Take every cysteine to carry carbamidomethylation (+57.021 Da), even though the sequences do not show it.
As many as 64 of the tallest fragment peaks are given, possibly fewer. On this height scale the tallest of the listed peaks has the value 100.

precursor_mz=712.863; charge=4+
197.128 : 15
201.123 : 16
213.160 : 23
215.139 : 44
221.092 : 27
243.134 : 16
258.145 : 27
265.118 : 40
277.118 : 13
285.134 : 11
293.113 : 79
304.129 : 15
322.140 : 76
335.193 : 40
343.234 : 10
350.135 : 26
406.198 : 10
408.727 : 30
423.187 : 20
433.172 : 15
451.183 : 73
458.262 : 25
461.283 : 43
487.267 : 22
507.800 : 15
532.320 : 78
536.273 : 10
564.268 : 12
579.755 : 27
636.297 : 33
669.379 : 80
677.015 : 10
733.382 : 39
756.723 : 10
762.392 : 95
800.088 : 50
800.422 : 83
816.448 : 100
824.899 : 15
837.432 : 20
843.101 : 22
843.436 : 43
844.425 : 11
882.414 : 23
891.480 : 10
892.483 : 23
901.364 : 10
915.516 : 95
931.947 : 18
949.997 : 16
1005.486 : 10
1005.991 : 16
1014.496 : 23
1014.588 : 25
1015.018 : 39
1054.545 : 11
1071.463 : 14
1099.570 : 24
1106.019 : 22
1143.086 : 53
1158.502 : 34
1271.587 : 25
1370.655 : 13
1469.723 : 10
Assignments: int IS at 201.123, int IV at 213.160, int EI-CO at 215.139, int GY at 221.092, int EI at 243.134, int ISG at 258.145, int YE-CO at 265.118, int FH at 285.134, int YE at 293.113, b3-H2O at 304.129, b3 at 322.140, y6++ at 335.193, int GYE at 350.135, int YEI at 406.198, y7++ at 408.727, a4 at 423.187, b4-H2O at 433.172, b4 at 451.183, y8++ at 458.262, y4 at 461.283, y9++ at 507.800, y5 at 532.320, a5 at 536.273, b5 at 564.268, y6 at 669.379, y20+++ at 733.382, y21+++ at 762.392, y22+++ at 800.088, y22+++ isotope at 800.422, y7 at 816.448, y23+++ at 843.101, y23+++ isotope at 843.436, y16++ at 892.483, y8 at 915.516, y17++ at 949.997, y9 at 1014.588, y20++ at 1099.570, y21++ at 1143.086
Leading candidate: TGYEISGIEDAERDANIVVFHAGTKR (probable)
Molecular formula: C123H194N36O42
Calculated monoisotopic mass: 2847.4151 Da
Matched intensity: 77%
Backbone bonds with an ion: 12 of 25
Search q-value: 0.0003
Order not fixed by the main ion series: T1-Y3, G7-E9, A11-I17, G23-R26

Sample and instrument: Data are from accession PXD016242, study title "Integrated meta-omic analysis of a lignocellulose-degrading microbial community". Cells separated from substrate by centrifugation, bead-beating lysis, SDS-PAGE with each lane cut into 16 slices, in-gel trypsin digestion, C18 desalting; nanoLC-MS/MS on Q Exactive, 90 min gradient, data-dependent top-10, label-free quantification. Sample details: organism: SEM1b microbial consortium (Ruminiclostridium thermocellum, Coprothermobacter proteolyticus, Methanothermobacter thermautotrophicus and others); material: cells from culture; medium: spruce cellulose medium; time: 23 h. Protease: trypsin. Fragment spectra were generated by HCD and measured on Q Exactive.